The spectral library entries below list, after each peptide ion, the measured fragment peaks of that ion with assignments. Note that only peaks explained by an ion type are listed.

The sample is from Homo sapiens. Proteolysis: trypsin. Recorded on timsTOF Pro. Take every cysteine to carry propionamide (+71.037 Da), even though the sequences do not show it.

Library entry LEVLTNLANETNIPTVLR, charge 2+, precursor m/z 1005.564
585.373: 100 [y5]
1156.630: 28 [y10]
1227.667: 27 [y11]
783.462: 21 [b7]
913.546: 17 [y8]
1425.751: 14 [b13]
854.497: 13 [b8]
1340.745: 11 [y12]
1097.585: 10 [b10]
1454.785: 9 [y13]
662.376: 9 [y12-NH3^2+]
1668.936: 9 [y15]
812.504: 9 [y7]
698.456: 8 [y6]
652.369: 7 [b6-H2O]
1408.736: 7 [b13-NH3]
342.201: 7 [b3]
1555.846: 6 [y14]
556.330: 5 [b5]
Match probability: 99%

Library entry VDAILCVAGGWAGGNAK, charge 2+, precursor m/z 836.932
888.433: 100 [y10]
1161.546: 98 [y12]
817.394: 78 [y9]
1274.630: 62 [y13]
760.374: 30 [y8]
286.141: 27 [b3]
446.238: 26 [y5]
399.226: 25 [b4]
987.503: 24 [y11]
512.309: 21 [b5]
413.241: 18 [internal DAIL]
371.231: 15 [a4]
703.349: 14 [y7]
517.274: 14 [y6]
686.358: 13 [b6]
785.423: 13 [b7]
484.313: 12 [a5]
215.102: 6 [b2]
300.157: 5 [internal DAI]
429.210: 5 [y5-NH3]
757.429: 4 [a7]
856.461: 4 [b8]
970.500: 4 [b10]
Match probability: 99%